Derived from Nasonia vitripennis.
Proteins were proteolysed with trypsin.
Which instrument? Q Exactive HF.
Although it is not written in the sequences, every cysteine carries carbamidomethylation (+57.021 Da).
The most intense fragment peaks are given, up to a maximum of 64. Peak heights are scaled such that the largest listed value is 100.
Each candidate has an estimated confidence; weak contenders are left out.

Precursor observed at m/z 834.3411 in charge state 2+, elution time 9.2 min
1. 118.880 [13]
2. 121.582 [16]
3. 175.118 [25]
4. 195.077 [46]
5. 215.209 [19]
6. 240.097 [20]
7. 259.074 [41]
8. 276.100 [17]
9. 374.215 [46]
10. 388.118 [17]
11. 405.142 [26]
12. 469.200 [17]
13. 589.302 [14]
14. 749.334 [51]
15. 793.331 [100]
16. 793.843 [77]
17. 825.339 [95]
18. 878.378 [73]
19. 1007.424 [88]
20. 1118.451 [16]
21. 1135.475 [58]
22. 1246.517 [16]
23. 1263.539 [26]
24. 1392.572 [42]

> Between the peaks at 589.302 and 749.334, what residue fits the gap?
The residue matching the gap of 160.032 is cysteine (C) with carbamidomethylation, residue mass 160.031.

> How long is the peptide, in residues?
The peptide is 13 residues long.

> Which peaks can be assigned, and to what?
precursor-H2O^2 (825.34), y8 (1007.42), y7 (878.38), y9 (1135.48), y6 (749.33), y3 (374.22), y11 (1392.57), b2-NH3 (259.07), y10 (1263.54), b3 (405.14), y1 (175.12), b2 (276.10), b4-CH4SO (469.20), b3-NH3 (388.12), y9-NH3 (1118.45), y10-NH3 (1246.52), y5 (589.30)

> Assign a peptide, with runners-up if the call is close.
QM(ox)EQQEECSQAQR
Certainty: 99%

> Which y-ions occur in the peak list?
y1, y3, y5, y6, y7, y8, y9, y10 and y11.

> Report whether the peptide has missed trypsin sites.
It has none.

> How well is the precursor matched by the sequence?
Computed m/z 834.3410, giving +0.1 ppm error.